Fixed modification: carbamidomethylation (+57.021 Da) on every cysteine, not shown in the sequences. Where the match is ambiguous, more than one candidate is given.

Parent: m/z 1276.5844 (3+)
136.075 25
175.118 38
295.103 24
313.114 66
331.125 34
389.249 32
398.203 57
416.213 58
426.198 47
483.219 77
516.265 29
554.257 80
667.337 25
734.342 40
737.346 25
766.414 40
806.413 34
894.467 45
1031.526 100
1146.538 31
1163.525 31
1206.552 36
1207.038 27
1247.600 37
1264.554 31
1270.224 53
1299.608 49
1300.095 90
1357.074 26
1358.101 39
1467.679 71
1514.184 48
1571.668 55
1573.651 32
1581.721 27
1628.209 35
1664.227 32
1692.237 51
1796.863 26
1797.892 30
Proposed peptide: EGSGIGAIDSNLDWSHNFTN[Deamidated]MLGYTDHQFTELTR
Probability correct: 40%
Runners-up: EGSGIGAIDSNLDWSHN[Deamidated]FTNMLGYTDHQFTELTR - 40%; EGSGIGAIDSNLDWSHNFTNMLGYTDHQFTELTR picked at isotope +1 - 10%
Protein match: Citrate synthase, mitochondrial (CS, O75390) | Location: 223-256 | Species: Homo sapiens | Precursor neutral mass: 3826.731 Da
What each peak is for the first candidate:
136.075 25 imm(Y)
175.118 38 y1
295.103 24 ?
313.114 66 b4-H2O
331.125 34 b4
389.249 32 y3
398.203 57 ?
416.213 58 ?
426.198 47 b5-H2O
483.219 77 b6-H2O
516.265 29 y8^2
554.257 80 b7-H2O
667.337 25 b8-H2O
734.342 40 y12^2
737.346 25 ?
766.414 40 y6
806.413 34 ?
894.467 45 y7
1031.526 100 y8
1146.538 31 y9
1163.525 31 y19^2
1206.552 36 ?
1207.038 27 y20^2
1247.600 37 y10
1264.554 31 ?
1270.224 53 ?
1299.608 49 ?
1300.095 90 y21^2
1357.074 26 ?
1358.101 39 ?
1467.679 71 y12
1514.184 48 ?
1571.668 55 ?
1573.651 32 ?
1581.721 27 ?
1628.209 35 ?
1664.227 32 y28^2
1692.237 51 ?
1796.863 26 ?
1797.892 30 ?

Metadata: This one is from Homo sapiens. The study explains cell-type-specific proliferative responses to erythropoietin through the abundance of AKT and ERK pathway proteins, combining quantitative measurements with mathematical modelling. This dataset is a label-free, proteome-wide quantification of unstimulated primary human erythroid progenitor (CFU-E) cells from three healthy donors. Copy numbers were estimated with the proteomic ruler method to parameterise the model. Sample details: strain: primary erythroid progenitor (CFU-E) cells; material: whole cell lysate; clinical group: healthy donor; treatment: unstimulated, growth factor deprived; method: label-free LC-MS/MS, Q Exactive. The protease used was trypsin. Fragmentation type: HCD.